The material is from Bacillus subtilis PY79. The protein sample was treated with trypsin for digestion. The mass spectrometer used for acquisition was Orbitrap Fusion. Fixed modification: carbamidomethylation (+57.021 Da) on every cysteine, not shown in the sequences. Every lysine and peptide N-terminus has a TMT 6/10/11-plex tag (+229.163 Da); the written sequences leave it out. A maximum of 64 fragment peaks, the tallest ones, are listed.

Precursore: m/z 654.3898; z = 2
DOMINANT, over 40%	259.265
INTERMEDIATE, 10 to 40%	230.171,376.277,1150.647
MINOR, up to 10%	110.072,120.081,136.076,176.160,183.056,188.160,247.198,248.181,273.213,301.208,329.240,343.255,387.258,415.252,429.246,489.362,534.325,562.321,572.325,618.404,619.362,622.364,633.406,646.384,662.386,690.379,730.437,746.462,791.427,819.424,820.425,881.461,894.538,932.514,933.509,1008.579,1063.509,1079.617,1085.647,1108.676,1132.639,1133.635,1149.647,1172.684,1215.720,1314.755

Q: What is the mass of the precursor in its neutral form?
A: 1306.765 Da; that is (m/z − 1.00728) times 2.

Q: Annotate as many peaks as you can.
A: whole tag 230.17, y1 376.28, b1 301.21, b2 415.25, y2 489.36, b4 690.38, b5 819.42, a3 534.33, a1 273.21, y3 618.40, b3 562.32, F immonium 120.08, a5 791.43, y4 746.46, a4 662.39, a2 387.26, b6 932.51

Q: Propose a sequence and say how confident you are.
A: ANFQEIK (99%)

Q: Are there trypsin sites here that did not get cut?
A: None were missed.

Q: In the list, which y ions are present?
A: y1, y2, y3 and y4.